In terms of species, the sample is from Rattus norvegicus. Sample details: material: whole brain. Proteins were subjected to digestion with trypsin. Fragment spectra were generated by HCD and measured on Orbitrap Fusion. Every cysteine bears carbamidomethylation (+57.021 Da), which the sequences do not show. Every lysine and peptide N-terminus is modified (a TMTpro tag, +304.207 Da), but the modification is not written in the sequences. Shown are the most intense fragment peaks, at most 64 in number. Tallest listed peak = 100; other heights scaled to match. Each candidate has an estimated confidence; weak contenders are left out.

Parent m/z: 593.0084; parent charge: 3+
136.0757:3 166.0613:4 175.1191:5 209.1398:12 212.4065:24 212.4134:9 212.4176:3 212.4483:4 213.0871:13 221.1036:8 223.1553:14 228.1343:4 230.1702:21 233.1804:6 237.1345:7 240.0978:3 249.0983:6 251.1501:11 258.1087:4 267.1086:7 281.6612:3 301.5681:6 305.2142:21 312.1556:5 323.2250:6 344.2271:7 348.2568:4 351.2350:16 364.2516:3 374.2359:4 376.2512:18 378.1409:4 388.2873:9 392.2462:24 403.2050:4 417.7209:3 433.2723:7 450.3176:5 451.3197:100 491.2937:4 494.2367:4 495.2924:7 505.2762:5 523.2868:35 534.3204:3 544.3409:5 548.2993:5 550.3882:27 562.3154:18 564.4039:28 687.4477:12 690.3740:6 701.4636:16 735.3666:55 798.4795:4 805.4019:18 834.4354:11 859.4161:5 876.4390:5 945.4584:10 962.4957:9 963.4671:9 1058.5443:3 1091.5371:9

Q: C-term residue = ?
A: Lysine (K).

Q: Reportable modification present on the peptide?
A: No, none.

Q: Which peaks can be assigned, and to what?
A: 451.3197 (y1), 564.4039 (y2), 701.4636 (y3), 351.2350 (y3++), 376.2512 (b1), 433.2723 (b2), 562.3154 (b3), 690.3740 (b4), 805.4019 (b5), 876.4390 (b6), 963.4671 (b7), 859.4161 (b6-NH3), 945.4584 (b7-H2O), 1058.5443 (b8-H2O), 348.2568 (a1), 534.3204 (a3), 305.2142 (tag ion)

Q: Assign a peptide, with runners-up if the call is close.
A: AGEQDASIHLK, 0.99

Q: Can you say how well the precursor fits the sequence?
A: The calculated m/z is 593.0082, so the error is +0.4 ppm.

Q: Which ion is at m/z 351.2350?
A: The ion at m/z 351.2350 is y3++, corresponding to the last 3 residues (HLK), charge 2+.

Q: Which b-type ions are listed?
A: b1, b2, b3, b4, b5, b6 and b7.